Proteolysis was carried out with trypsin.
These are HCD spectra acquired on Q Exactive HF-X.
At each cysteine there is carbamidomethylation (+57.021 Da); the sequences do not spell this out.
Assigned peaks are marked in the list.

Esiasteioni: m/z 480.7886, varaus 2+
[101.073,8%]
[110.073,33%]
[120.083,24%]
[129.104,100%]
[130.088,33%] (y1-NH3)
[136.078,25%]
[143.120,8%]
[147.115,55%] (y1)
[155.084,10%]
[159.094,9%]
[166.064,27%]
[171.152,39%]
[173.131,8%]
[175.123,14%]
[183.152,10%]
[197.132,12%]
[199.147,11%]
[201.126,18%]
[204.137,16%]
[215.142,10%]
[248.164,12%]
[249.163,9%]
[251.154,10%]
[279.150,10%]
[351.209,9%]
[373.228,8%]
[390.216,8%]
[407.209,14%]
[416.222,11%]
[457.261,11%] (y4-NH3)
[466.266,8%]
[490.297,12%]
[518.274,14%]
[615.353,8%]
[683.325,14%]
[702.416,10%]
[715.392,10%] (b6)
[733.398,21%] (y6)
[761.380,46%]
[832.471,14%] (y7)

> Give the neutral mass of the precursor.
959.563 Da = 2 × (m/z − 1.00728).

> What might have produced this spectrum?
KVCVDLVK, 98%

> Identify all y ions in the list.
y1, y6 and y7.

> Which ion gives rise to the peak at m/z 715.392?
The ion at m/z 715.392 is b6, corresponding to the first 6 residues (KVCVDL), charge 1+.